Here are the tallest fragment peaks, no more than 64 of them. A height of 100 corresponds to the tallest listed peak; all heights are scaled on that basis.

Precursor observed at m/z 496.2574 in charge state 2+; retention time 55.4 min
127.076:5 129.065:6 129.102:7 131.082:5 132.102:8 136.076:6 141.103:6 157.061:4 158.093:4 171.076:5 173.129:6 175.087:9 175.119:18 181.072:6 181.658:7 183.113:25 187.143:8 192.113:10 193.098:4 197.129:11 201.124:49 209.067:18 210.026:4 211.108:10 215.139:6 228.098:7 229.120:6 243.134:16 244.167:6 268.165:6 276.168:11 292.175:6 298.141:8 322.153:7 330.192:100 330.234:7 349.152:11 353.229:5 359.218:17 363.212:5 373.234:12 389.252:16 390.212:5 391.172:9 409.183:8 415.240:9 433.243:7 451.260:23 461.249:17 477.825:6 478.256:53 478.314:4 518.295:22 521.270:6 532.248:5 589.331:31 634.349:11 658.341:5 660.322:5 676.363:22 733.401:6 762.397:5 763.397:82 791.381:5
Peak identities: y1 (175.12), y2 (276.17), y3 (389.25), y4 (518.30), y5 (589.33), y6 (676.36), y7 (763.40), b2 (229.12), y1-NH3 (158.09), b2-H2O (211.11), b3-H2O (298.14), a2 (201.12)
Best candidate: EVSSAEITR
Estimated probability: 99%
Mods: none
Elemental formula: C40H70N12O17
Error: +2.1 ppm
Matched intensity: 33%
Taxon: Mycobacterium tuberculosis
Residues the ladder does not order: E1-V2

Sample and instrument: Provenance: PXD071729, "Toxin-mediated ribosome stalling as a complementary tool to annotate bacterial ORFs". Sample from Mycobacterium tuberculosis H37Rv. Cleaved with trypsin. Acquisition instrument: Orbitrap Eclipse.